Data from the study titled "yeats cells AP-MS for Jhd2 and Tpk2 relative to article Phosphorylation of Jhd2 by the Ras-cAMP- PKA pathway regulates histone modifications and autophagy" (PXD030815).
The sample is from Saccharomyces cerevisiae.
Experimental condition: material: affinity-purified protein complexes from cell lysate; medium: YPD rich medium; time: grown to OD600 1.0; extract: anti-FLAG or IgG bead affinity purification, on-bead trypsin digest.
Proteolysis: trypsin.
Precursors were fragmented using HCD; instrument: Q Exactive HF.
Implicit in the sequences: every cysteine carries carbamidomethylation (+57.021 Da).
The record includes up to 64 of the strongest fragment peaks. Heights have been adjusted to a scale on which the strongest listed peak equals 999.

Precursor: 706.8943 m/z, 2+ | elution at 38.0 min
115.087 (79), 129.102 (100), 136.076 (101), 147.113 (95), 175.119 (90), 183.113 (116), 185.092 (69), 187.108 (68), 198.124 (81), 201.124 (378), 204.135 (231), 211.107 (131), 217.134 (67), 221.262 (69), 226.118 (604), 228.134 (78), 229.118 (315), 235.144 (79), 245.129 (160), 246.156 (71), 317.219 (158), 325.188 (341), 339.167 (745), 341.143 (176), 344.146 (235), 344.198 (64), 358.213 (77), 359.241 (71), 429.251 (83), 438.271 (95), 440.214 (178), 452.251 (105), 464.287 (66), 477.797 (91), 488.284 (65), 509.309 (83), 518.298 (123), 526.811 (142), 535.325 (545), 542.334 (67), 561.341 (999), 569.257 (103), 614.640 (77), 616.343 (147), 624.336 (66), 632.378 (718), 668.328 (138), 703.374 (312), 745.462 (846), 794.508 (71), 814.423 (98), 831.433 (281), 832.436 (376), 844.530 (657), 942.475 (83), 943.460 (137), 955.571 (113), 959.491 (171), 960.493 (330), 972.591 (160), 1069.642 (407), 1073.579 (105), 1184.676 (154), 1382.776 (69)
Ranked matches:
  VEDPQVIAPFLGK [near certain, 99%]
Chemical formula: C66H105N15O19
Calculated mass: 1411.7711 Da
Precursor mass error: +2.1 ppm
Bonds covered: 11 of 12
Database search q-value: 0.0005
Protein: Elongation factor 3A (YEF3, P16521)
Position in protein: 277-289
Protein's organism: Saccharomyces cerevisiae
Observed mass: 1411.774 Da
Termini: one end was not made by the enzyme
Order taken from the database: V1-E2
Assignments:
y1-H2O 129.10
y1 147.11
y2-NH3 187.11
internal PQ-CO 198.12
a2 201.12
y2 204.14
b2-H2O 211.11
internal PF-CO 217.13
internal PQ 226.12
internal QV 228.13
b2 229.12
internal PF 245.13
y3 317.22
internal PQV 325.19
b3 344.15
internal PFL 358.21
internal IAPF 429.25
internal PQVI 438.27
internal DPQV 440.21
y4 464.29
internal PQVIA 509.31
y10-NH3++ 526.81
y10++ 535.33
y5 561.34
b5 569.26
y6 632.38
b6 668.33
y7 745.46
y8 844.53
y9-NH3 955.57
y9 972.59
y10 1069.64
y11 1184.68